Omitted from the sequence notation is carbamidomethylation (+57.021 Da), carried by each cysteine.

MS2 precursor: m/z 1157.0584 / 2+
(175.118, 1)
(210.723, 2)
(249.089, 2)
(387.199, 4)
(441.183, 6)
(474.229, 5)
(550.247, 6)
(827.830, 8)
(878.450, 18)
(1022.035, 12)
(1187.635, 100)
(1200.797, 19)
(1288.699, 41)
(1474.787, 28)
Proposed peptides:
#1 EVTM[Oxidation]AEYNATPLVYLQSPDR [90%]
Modified residues: oxidation on M4; Chemical formula: C101H157N25O35S; Theoretical neutral mass: 2312.0995 Da; Precursor mass error: +1.2 ppm; Explained intensity: 68%; Cleavages seen: 6 of 19; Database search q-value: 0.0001; Order taken from the database: E1-A9, P11-V13, Y14-Q16, P18-D19
Fragment matches:
(175.118, 1) (y1)
(210.723, 2) (?)
(249.089, 2) (int(TM[Oxidation]))
(387.199, 4) (y3)
(441.183, 6) (?)
(474.229, 5) (y4)
(550.247, 6) (?)
(827.830, 8) (?)
(878.450, 18) (y7)
(1022.035, 12) (?)
(1187.635, 100) (y10)
(1200.797, 19) (?)
(1288.699, 41) (y11)
(1474.787, 28) (?)

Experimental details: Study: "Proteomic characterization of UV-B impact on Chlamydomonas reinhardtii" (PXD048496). The sample was taken from Chlamydomonas reinhardtii. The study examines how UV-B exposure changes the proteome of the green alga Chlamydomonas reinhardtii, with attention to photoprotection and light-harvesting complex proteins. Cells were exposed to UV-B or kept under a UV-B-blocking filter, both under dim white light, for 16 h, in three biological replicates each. The sample: material: cells, membrane-enriched pellet; treatment: control (UV-B blocked); time: 16 h; medium: High Salt Medium. Digestion protease: trypsin. Analysis was carried out on Q Exactive HF.